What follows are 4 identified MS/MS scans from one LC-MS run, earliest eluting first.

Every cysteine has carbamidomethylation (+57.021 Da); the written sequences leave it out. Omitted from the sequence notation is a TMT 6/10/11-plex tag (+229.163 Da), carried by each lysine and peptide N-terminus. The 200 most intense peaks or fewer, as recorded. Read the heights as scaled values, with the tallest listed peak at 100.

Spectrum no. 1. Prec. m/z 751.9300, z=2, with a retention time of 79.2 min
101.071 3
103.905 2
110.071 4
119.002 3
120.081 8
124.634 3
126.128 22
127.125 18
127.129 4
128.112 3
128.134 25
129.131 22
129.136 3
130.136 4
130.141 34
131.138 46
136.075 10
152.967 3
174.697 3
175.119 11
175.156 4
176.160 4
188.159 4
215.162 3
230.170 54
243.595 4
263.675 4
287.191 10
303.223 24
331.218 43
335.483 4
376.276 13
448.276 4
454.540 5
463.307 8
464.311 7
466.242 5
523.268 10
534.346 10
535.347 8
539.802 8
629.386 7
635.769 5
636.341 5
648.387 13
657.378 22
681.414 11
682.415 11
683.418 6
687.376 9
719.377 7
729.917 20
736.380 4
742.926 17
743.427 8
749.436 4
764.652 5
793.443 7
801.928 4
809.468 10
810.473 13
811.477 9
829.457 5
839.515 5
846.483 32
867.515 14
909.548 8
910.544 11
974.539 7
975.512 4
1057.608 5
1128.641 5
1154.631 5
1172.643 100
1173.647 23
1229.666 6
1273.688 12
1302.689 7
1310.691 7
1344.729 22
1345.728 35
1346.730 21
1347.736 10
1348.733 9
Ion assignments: y1 (175.119), y4 (466.242), y5 (523.268), y6 (636.341), y7 (749.436), y8 (846.483), y9 (974.539), y11 (1172.643), b1 (331.218), b4 (657.378), b6 (867.515), y8-NH3 (829.457), y11-H2O (1154.631), a1 (303.223), a4 (629.386), a6 (839.515), p-H2O^2 (742.926), Imm-Q (101.071), Imm-F (120.081), cleaved tag (230.170), reporter ion (126.128), reporter ion (127.125), reporter ion (127.129), reporter ion (128.134), reporter ion (129.131), reporter ion (129.136), reporter ion (130.136), reporter ion (130.141), reporter ion (131.138), p-H2O^2 M+1 (743.427), y11 M+1 (1173.647)
Matches:
  TPTQPLLGSGFR (99%)
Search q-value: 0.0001; Neutral mass: 1501.845 Da; Order not shown by the fragments: P2-T3, S9-F11

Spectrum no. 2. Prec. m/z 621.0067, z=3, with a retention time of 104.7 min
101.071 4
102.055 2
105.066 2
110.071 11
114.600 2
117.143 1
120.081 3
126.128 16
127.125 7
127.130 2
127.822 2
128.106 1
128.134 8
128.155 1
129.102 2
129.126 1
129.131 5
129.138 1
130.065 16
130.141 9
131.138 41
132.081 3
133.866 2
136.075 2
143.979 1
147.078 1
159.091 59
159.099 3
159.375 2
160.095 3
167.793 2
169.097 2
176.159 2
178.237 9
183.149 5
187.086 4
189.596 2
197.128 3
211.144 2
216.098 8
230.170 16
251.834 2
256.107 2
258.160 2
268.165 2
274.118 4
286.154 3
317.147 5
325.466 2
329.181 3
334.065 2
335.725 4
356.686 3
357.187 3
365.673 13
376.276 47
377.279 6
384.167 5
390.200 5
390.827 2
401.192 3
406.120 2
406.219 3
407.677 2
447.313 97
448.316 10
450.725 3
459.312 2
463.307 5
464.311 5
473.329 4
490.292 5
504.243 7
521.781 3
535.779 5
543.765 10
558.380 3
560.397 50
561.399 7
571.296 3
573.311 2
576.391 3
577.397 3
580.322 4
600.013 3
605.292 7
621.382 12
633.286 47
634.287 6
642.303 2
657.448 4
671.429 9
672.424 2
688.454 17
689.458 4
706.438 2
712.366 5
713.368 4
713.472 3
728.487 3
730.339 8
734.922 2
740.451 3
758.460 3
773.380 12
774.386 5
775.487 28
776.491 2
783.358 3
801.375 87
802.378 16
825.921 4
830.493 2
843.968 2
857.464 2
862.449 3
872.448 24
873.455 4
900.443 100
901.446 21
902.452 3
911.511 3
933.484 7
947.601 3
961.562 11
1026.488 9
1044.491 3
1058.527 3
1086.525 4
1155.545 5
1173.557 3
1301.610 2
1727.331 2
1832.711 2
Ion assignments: y1 (376.276), y2 (447.313), y3 (560.397), y4 (688.454), y5 (775.487), y6 (961.562), b1 (390.200), b2 (504.243), b3 (633.286), b4 (730.339), b5 (801.375), b6 (900.443), b7 (1086.525), b8 (1173.557), b9 (1301.610), y4-NH3 (671.429), y5-NH3 (758.460), b5-H2O (783.358), b8-H2O (1155.545), a3 (605.292), a5 (773.380), a6 (872.448), a7 (1058.527), int. PA (169.097), int. SQ (216.098), int. WS-H2O (256.107), int. VW-CO (258.160), int. PAV (268.165), int. WS (274.118), int. VW (286.154), int. SQL (329.181), Imm-Q (101.071), Imm-E (102.055), Imm-W (159.091), cleaved tag (230.170), reporter ion (126.128), reporter ion (127.125), reporter ion (127.130), reporter ion (128.134), reporter ion (129.126), reporter ion (129.131), reporter ion (129.138), reporter ion (130.141), reporter ion (131.138), Imm-W M+1 (160.095), y1 M+1 (377.279), y2 M+1 (448.316), y3 M+1 (561.399), b3 M+1 (634.287), y4 M+1 (689.458), a5 M+1 (774.386), y5 M+1 (776.491), b5 M+1 (802.378), a6 M+1 (873.455), b6 M+1 (901.446), b6 M+2 (902.452)
Matches:
  CNEPAVWSQLAK (99%)
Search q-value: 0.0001; Neutral mass: 1859.998 Da; Order not shown by the fragments: none

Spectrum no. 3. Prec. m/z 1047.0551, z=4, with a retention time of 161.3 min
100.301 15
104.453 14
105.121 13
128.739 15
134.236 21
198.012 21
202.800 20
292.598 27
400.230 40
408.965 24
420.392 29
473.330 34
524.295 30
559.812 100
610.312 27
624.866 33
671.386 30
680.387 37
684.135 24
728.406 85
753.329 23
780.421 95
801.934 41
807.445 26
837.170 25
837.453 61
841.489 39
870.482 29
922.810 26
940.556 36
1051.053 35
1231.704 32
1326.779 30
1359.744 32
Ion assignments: y3 (400.230), y6 (671.386), y7 (728.406), y8 (841.489), y9 (940.556), b3 (610.312), b5 (780.421), b8^2 (524.295), b9^2 (559.812), b10 (1231.704), b11 (1359.744), b11^2 (680.387), b13^2 (801.934), b14^2 (837.453), b19^2 (1051.053)
Matches:
  QHDGLPGLAIQWGAVGDVGIVLESMGSNDVVIGGTLPQR (90%)
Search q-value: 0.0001; Neutral mass: 4184.191 Da; Order not shown by the fragments: Q1-D3, G4-L5, P6-L8, W12-G13, V15-G19, I20-V30, G34-L36, P37-R39

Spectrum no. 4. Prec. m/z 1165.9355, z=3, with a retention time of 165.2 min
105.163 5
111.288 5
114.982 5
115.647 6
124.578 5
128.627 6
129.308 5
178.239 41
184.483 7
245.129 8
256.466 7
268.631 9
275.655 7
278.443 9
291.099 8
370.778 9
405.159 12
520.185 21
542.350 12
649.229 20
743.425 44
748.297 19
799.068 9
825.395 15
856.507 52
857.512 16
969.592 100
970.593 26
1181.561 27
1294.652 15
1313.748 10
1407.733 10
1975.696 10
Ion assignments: y7 (825.395), y10 (1181.561), y11 (1294.652), y12 (1407.733), b3 (542.350), b5 (743.425), b6 (856.507), b7 (969.592), int. PF (245.129), int. PFC (405.159), int. PFCD (520.185), int. PFCDE (649.229), int. PFCDEV (748.297), b6 M+1 (857.512), b7 M+1 (970.593)
Matches:
  ALQSNILPFCDEVMQLLLENLGNENVHR (90%)
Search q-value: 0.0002; Neutral mass: 3494.785 Da; Order not shown by the fragments: A1-Q3, S4-N5, P8-L16, E19-L21, G22-R28

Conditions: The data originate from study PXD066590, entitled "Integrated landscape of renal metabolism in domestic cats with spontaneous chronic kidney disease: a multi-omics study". The sample was prepared from Felis catus. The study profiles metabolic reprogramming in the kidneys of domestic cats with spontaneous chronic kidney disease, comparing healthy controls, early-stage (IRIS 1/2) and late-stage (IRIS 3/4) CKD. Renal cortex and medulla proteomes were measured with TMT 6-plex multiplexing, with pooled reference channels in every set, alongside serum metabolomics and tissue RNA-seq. Sample conditions: material: kidney medulla. enzyme=trypsin. Instrument used: Orbitrap Fusion Lumos.